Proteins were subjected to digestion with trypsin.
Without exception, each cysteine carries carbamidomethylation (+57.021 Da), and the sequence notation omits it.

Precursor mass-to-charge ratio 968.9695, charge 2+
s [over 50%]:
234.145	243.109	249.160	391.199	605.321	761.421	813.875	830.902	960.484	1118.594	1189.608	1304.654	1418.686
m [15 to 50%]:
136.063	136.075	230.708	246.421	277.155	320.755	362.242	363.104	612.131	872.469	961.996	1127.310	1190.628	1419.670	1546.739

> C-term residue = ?
Lysine, symbol K.

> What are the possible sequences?
YLNQNDATQQGVNEKSK (99%)

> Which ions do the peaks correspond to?
* 234.145 = y2
* 362.242 = y3
* 605.321 = y5
* 761.421 = y7
* 1118.594 = y10
* 1189.608 = y11
* 1304.654 = y12
* 1418.686 = y13
* 1546.739 = y14
* 830.902 = y15^2+
* 277.155 = b2
* 391.199 = b3
* 249.160 = a2
* 243.109 = int. NQ
* 136.075 = imm. Y

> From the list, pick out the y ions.
y2, y3, y5, y7, y10, y11, y12, y13, y14 and y15.

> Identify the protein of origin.
Lipoprotein (E1948_05250, A0AAE8TK88), residues 158 to 174; the same sequence is also encoded elsewhere (other genes: 8).